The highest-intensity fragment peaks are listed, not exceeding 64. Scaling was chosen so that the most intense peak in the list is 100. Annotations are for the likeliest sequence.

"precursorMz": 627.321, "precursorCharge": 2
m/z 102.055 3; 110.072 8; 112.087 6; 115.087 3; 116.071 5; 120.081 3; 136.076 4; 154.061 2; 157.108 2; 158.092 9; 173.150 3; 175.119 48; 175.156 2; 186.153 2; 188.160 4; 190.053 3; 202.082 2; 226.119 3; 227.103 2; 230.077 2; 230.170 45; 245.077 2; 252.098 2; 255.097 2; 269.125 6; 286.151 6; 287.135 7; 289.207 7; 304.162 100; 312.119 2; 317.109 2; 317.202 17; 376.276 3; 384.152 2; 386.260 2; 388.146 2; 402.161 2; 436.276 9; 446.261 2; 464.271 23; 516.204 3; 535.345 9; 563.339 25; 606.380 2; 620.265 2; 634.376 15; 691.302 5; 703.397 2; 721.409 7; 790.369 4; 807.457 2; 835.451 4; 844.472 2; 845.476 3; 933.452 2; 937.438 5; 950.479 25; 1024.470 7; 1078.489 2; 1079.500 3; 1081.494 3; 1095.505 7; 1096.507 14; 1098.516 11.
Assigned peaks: Imm-E at 102.055; Imm-R-NH3 at 112.087; Imm-F at 120.081; y1-H2O at 157.108; y1-NH3 at 158.092; y1 at 175.119; internal-SN at 202.082; internal-ND at 230.077; whole tag at 230.170; internal-DE at 245.077; y2-H2O at 286.151; y2-NH3 at 287.135; a1 at 289.207; y2 at 304.162; internal-SND at 317.109; b1 at 317.202; internal-ASND at 388.146; y3-NH3 at 402.161; a2 at 436.276; b2-H2O at 446.261; b2 at 464.271; y4-NH3 at 516.204; a3 at 535.345; b3 at 563.339; a4 at 606.380; y5 at 620.265; b4 at 634.376; y6 at 691.302; b5-H2O at 703.397; b5 at 721.409; y7 at 790.369; a6 at 807.457; b6 at 835.451; b7-NH3 at 933.452; y8 at 937.438; b7 at 950.479
First choice: (tmt)-SFVASNDER (0.99)
Monoisotopic mass: 1252.6251 Da
Bonds covered: 8 of 8
Protein match: Plexin-B2 (Plxnb2, B2RXS4)
Position in protein: 142-150
Taxon: Mus musculus
Residues whose order the peaks leave open: none

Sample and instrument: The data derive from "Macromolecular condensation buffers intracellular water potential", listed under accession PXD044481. Source species: Mus musculus. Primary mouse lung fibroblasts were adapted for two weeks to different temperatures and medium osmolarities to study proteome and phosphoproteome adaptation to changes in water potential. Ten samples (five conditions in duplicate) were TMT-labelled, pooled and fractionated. Recorded for this sample: material: primary lung fibroblasts; tmt channels: control, hypoosmotic, hyperosmotic, low temperature, high temperature (duplicates) mixed in one run. The digestion used trypsin. Fragment spectra were generated by HCD and measured on Q Exactive.